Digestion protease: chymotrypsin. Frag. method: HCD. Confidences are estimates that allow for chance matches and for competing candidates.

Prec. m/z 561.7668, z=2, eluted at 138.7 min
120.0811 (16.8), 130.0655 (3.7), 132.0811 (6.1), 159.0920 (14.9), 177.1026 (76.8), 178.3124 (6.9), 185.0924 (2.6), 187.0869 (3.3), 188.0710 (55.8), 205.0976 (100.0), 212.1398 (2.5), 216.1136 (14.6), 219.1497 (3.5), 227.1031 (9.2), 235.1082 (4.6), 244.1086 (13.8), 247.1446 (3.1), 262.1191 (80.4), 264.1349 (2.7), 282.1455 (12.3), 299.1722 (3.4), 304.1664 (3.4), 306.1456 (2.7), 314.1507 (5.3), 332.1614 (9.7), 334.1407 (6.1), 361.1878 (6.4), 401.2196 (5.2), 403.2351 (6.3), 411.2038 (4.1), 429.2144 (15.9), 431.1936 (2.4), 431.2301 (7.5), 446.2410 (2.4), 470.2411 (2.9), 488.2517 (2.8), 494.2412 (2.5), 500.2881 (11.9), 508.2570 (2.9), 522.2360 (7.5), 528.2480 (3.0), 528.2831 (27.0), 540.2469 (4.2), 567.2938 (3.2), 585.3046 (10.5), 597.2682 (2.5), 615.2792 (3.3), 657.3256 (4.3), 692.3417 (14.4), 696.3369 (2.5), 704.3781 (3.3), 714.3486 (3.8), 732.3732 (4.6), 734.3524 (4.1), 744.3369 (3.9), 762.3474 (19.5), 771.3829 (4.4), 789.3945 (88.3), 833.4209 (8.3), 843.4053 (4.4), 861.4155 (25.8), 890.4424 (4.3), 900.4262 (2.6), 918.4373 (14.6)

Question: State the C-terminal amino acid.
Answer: Residue: tryptophan (W).

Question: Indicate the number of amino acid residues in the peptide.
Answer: 10 residues long.

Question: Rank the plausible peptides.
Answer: GFEPPSFVGW (0.99)

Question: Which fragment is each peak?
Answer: y2 = 262.1191 | y3 = 361.1878 | y4 = 508.2570 | y6 = 692.3417 | y7 = 789.3945 | b2 = 205.0976 | b3 = 334.1407 | b4 = 431.1936 | b5 = 528.2480 | b6 = 615.2792 | b7 = 762.3474 | b8 = 861.4155 | b9 = 918.4373 | y2-H2O = 244.1086 | y7-H2O = 771.3829 | b2-H2O = 187.0869 | b6-H2O = 597.2682 | b7-H2O = 744.3369 | b8-H2O = 843.4053 | b9-H2O = 900.4262 | a2 = 177.1026 | a3 = 306.1456 | a7 = 734.3524 | a8 = 833.4209 | a9 = 890.4424 | internal-PS = 185.0924 | internal-FV-CO = 219.1497 | internal-EP = 227.1031 | internal-SF = 235.1082 | internal-FV = 247.1446 | internal-PPS-H2O = 264.1349 | internal-PPS = 282.1455 | internal-FVG = 304.1664 | internal-PSF-H2O = 314.1507 | internal-PSF = 332.1614 | internal-PPSF = 429.2144 | internal-PSFV = 431.2301 | internal-PSFVG = 488.2517 | internal-PPSFV = 528.2831 | internal-PPSFVG = 585.3046 | immonium F = 120.0811 | immonium W = 159.0920

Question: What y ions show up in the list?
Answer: y2, y3, y4, y6 and y7.

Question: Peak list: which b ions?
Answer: b2, b3, b4, b5, b6, b7, b8 and b9.

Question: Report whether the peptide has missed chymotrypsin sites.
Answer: n = 2; after F2 and F7.

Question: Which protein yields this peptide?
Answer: Gelsolin (GSN, P06396), residues 750 to 759 (other genes whose proteins hold it: 1).